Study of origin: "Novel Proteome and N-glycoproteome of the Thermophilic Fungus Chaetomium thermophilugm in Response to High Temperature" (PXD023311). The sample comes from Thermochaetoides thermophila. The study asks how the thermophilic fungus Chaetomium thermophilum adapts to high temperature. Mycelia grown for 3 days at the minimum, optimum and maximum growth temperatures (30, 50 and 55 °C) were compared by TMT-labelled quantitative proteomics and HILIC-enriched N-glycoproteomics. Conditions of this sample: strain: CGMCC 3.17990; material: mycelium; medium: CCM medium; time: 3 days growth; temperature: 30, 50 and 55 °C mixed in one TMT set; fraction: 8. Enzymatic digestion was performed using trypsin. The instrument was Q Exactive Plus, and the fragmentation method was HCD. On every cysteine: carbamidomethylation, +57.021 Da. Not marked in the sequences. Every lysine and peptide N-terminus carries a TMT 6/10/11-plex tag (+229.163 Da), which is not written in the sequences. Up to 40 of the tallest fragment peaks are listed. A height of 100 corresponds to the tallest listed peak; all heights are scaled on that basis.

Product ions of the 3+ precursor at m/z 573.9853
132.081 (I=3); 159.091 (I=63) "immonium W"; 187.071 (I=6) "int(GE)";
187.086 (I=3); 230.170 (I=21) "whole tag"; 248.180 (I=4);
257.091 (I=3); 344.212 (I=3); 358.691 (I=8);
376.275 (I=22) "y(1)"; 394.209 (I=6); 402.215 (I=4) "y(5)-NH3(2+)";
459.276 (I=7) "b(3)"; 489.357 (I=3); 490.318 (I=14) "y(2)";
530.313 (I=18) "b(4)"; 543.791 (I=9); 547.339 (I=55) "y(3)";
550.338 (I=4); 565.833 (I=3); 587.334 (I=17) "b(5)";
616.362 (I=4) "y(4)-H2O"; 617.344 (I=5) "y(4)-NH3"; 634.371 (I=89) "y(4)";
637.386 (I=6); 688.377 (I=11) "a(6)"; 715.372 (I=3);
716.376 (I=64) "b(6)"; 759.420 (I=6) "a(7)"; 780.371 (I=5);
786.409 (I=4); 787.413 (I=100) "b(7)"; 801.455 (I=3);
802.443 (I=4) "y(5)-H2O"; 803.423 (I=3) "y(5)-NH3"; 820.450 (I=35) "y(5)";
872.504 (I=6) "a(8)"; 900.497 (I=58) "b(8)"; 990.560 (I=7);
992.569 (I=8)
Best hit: ASAAGEALWSGNK - 99%
Modified residues: only the fixed ones; Formula: C70[13C]8H124N18[15N]2O23; Theoretical neutral mass: 1718.9357 Da; Matched intensity: 88%; Bonds covered: 10 of 12; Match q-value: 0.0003; Protein match: Beta-hexosaminidase (CTHT_0057690, G0SCL8); Organism: Chaetomium thermophilum; Neutral mass: 1718.934 Da; Stretches of unproven order: A1-A3